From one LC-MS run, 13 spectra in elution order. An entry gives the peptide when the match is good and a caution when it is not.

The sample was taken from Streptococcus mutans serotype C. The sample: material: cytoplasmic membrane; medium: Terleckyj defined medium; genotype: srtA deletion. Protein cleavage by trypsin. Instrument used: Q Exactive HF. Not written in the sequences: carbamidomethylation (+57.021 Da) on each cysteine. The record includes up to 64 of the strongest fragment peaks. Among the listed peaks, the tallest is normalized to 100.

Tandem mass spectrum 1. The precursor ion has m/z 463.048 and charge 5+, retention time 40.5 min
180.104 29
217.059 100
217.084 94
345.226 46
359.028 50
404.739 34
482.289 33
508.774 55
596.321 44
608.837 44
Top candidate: IM(+15.99)NKEELEEKEIVLNHGIR isolated at M+1
Estimated probability: 60%
Neutral mass: 2310.204 Da (M+1 peak)
Peaks accounted for: y3+ at 345.226, y7++ at 404.739, y4+ at 482.289, y5+ at 596.321

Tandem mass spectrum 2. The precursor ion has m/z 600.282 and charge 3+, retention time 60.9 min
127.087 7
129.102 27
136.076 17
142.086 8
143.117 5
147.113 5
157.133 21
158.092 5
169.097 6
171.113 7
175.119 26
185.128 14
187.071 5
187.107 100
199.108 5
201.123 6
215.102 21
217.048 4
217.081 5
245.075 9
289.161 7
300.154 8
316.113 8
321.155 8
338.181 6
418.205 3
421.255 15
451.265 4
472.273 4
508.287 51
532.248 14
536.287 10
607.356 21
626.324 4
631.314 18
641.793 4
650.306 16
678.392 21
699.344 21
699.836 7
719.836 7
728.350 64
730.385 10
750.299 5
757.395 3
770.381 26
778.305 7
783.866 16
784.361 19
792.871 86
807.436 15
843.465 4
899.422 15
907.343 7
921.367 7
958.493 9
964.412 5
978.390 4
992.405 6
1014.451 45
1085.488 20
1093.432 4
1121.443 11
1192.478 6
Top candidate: unassigned
Neutral mass: 1797.824 Da

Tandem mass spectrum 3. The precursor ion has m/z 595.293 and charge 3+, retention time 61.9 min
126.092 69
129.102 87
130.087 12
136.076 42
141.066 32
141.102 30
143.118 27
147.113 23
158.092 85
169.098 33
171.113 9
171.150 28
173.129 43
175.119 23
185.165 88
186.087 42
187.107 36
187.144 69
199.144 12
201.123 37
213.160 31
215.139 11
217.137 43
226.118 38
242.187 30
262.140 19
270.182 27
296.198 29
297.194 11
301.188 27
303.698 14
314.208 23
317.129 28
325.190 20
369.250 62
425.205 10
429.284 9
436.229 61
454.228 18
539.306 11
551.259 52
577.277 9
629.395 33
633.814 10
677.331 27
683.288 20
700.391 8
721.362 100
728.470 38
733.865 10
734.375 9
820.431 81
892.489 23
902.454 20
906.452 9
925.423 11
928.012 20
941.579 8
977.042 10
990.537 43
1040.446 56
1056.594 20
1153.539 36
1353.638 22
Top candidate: NAMISLLDNKEEYDK isolated at M+1
Estimated probability: 99%
Neutral mass: 1782.857 Da (M+1 peak)
Peaks accounted for: y1-H2O+ at 129.102, y1-NH3+ at 130.087, imm(Y) at 136.076, y1+ at 147.113, a2+ at 158.092, b2+ at 186.087, y2+ at 262.140, int. ISL-H2O at 296.198, int. ISL at 314.208, b3+ at 317.129, y3+ at 425.205, y9++ at 577.277, y10++ at 633.814, y11++ at 677.331, y5+ at 683.288, y12++ at 733.865, y7+ at 925.423, y8+ at 1040.446, y9+ at 1153.539, y11+ at 1353.638

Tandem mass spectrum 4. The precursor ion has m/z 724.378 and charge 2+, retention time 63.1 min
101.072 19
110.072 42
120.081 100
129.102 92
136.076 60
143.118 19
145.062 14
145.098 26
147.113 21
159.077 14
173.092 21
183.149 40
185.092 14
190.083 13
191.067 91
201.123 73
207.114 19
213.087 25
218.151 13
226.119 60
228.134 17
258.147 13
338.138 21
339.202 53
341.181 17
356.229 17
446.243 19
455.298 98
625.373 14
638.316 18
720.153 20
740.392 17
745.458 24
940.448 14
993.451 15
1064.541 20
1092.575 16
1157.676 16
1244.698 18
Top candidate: KQVVPQLTESFN(+0.98)G
Estimated probability: 65%
Neutral mass: 1446.741 Da
Peaks accounted for: imm(Q) at 101.072, imm(F) at 120.081, y2+ at 191.067, y3+ at 338.138, b3-NH3+ at 339.202, b3+ at 356.229, b4+ at 455.298, y9+ at 993.451

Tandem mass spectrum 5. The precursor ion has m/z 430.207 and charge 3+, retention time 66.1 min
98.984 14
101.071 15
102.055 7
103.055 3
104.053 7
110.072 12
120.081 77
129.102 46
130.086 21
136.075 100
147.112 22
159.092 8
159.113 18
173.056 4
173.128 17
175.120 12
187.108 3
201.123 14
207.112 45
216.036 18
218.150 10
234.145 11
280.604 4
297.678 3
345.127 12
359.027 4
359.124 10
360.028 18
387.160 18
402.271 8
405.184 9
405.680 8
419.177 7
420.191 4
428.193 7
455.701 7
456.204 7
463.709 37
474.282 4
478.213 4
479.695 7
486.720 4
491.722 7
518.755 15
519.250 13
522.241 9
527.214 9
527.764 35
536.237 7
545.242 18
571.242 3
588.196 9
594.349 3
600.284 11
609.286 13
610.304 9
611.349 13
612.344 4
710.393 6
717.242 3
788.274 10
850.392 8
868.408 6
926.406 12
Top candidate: AYSVEEAVALAK plus a calcium ion in place of two protons (+37.947 Da), site not determined
Estimated probability: 90%
Neutral mass: 1287.599 Da
Peaks accounted for: imm(E) at 102.055, y1-H2O+ at 129.102, y1-NH3+ at 130.086, imm(Y) at 136.075, y1+ at 147.112, y2-NH3+ at 201.123, a2+ at 207.112, y2+ at 218.150, y4+ at 402.271, y10-H2O++ at 518.755, y10-NH3++ at 519.250, y10++ at 527.764, y11-H2O++ at 600.284, y11++ at 609.286, b6+ at 717.242, b7+ at 788.274, y8-H2O+ at 850.392, y8+ at 868.408

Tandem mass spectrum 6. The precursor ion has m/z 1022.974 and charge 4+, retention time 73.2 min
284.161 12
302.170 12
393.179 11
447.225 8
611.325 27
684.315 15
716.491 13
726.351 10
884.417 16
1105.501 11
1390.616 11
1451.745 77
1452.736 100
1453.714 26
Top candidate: TGTLTQNEMTVNHVWTLNHEYEVTGQGYASDGHLER isolated at M+1
Estimated probability: 25%
Other contenders: TGTLTQNEMTVN(+0.98)HVWTLNHEYEVTGQGYASDGHLER - 10%; TGTLTQN(+0.98)EMTVNHVWTLNHEYEVTGQGYASDGHLER - 10%; TGTLTQNEMTVNHVWTLN(+0.98)HEYEVTGQGYASDGHLER - 10%
A deamidated peptide is hard to tell from a heavier isotope of the unmodified one.
Neutral mass: 4087.867 Da (M+1 peak)
Peaks accounted for, taking the likeliest candidate: y5+ at 611.325, y6+ at 726.351, y8+ at 884.417, y13+ at 1390.616

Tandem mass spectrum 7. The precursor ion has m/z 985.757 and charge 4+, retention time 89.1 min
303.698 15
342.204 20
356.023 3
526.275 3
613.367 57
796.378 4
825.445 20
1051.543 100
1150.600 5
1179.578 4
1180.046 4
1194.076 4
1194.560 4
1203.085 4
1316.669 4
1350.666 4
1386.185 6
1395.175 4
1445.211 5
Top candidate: IVEIGTSDEVYHHPIHPYTQSLLSAVPEPDPVLER isolated at M+2
Estimated probability: 55%
Neutral mass: 3938.999 Da (M+2 peak)
Peaks accounted for: b3+ at 342.204, y9++ at 526.275, b6+ at 613.367, y7+ at 825.445, y9+ at 1051.543, y10+ at 1150.600, b21-NH3++ at 1194.076, b24-NH3++ at 1350.666, b25-NH3++ at 1386.185

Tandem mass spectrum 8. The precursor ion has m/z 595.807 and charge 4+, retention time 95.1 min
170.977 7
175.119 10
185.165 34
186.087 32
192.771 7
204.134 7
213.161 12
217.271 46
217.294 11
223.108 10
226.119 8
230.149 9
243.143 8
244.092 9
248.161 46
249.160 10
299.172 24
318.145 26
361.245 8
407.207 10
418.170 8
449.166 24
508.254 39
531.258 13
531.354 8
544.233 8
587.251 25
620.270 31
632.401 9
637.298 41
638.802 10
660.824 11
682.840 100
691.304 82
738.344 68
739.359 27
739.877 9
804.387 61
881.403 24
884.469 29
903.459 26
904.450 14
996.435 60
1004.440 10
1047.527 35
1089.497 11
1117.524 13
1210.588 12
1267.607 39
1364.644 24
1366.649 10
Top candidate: NKDFDAIVIPGYYTETGLITK + a sodium ion in place of a proton (+21.982 Da) (site open)
Estimated probability: 90%
Neutral mass: 2379.199 Da
Peaks accounted for: int. IV-CO at 185.165, int. IV at 213.161, b2-NH3+ at 226.119, y2-H2O+ at 230.149, b2+ at 243.143, y2+ at 248.161, int. PGY at 318.145, y3+ at 361.245, int. DFDA at 449.166, y5+ at 531.354, b5+ at 620.270, y6+ at 632.401, y12++ at 682.840, b6+ at 691.304, b13-H2O++ at 739.877, b7+ at 804.387, y8+ at 884.469, b8+ at 903.459, y9+ at 1047.527, y10+ at 1210.588, y11+ at 1267.607, y12+ at 1364.644

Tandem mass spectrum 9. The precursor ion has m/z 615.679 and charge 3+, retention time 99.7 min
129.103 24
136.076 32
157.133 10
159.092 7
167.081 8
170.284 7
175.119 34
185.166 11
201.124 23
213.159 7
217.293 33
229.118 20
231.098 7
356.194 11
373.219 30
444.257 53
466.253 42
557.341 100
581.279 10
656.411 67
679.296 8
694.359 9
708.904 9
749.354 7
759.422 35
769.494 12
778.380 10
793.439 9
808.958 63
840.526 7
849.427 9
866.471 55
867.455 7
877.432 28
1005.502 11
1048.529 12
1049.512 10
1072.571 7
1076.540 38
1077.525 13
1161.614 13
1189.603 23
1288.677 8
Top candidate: no reliable match
Neutral mass: 1844.015 Da

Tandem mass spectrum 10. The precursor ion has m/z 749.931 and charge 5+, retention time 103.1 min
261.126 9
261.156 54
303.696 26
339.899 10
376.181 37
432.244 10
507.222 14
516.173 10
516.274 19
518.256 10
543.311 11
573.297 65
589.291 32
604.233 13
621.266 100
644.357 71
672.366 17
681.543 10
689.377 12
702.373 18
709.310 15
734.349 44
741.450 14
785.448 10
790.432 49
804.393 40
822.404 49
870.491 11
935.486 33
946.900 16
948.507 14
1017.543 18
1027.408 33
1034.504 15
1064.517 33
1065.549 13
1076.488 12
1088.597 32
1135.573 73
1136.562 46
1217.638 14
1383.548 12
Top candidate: AANDHLSILEAWSDNDTPYLHDDGDNMINMDNK isolated at M+1
Estimated probability: 70%
Other contenders: AANDHLSILEAWSDNDTPYLHDDGDN(+0.98)MINMDNK - 15%
A deamidated peptide is hard to tell from a heavier isotope of the unmodified one.
Neutral mass: 3744.619 Da (M+1 peak)
Peaks accounted for, taking the likeliest candidate: y2+ at 261.156, y3+ at 376.181, y4+ at 507.222, y5-NH3+ at 604.233, y5+ at 621.266, y6+ at 734.349, b8-H2O+ at 804.393, b8+ at 822.404, b9+ at 935.486, b11+ at 1135.573

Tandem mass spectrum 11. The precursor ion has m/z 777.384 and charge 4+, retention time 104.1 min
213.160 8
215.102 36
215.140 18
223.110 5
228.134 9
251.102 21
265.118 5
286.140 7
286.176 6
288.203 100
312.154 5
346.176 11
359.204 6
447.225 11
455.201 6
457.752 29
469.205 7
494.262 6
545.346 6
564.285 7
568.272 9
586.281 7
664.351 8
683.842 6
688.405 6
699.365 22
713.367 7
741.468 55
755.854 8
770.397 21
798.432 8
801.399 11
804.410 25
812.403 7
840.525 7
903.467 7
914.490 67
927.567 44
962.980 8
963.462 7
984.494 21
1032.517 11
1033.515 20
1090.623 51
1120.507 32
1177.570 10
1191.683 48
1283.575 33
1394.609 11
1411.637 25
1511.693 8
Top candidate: VDAN(+0.98)GKLIGDPTETALVQYGFDHNFDIR
Estimated probability: 95%
Neutral mass: 3105.507 Da
Peaks accounted for: b2+ at 215.102, b3+ at 286.140, int. TAL at 286.176, y2+ at 288.203, b6-H2O+ at 568.272, b6+ at 586.281, y5+ at 664.351, b7+ at 699.365, y12++ at 755.854, y6+ at 801.399, y13++ at 812.403, b18-H2O++ at 903.467, b10+ at 984.494, y9+ at 1120.507, y10+ at 1283.575, y11-NH3+ at 1394.609, y11+ at 1411.637

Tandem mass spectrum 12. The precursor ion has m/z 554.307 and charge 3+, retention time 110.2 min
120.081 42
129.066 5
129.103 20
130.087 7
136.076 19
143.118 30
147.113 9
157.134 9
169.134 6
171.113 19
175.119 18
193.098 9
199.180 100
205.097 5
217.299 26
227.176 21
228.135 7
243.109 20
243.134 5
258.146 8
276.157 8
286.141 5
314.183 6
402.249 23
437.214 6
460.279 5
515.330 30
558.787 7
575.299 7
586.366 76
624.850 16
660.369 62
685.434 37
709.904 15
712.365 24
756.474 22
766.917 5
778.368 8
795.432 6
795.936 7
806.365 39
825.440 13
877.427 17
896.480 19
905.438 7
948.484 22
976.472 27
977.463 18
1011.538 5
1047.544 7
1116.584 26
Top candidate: AGNVALEEVAVALNIR plus a sodium ion in place of a proton (+21.982 Da), site not determined
Estimated probability: 90%
Neutral mass: 1659.899 Da
Peaks accounted for: b2+ at 129.066, int. VA-CO at 143.118, int. VA at 171.113, y1+ at 175.119, int. LN at 228.135, b3+ at 243.109, y3+ at 402.249, y4+ at 515.330, y5+ at 586.366, y11++ at 624.850, y12++ at 660.369, y6+ at 685.434, y13++ at 709.904, y7+ at 756.474, y14++ at 766.917, a8+ at 778.368, y15++ at 795.432, y15++ M+1 at 795.936, b8+ at 806.365, b9+ at 905.438, b10+ at 976.472

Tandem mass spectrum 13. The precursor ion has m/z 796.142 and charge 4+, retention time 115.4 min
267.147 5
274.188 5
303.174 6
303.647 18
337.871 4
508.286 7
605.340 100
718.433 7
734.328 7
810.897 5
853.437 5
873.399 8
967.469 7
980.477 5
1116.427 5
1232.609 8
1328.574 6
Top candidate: FFAENNLEAVLVNKLGEDDDNDIPAYVR isolated at M+1
Estimated probability: 40%
Other contenders: FFAENNLEAVLVN(+0.98)KLGEDDDNDIPAYVR - 5%; FFAENNLEAVLVNKLGEDDDN(+0.98)DIPAYVR - 5%
A deamidated peptide is hard to tell from a heavier isotope of the unmodified one.
Neutral mass: 3180.539 Da (M+1 peak)
Peaks accounted for, taking the likeliest candidate: a2+ at 267.147, y2+ at 274.188, y5++ at 303.174, y4+ at 508.286, y5+ at 605.340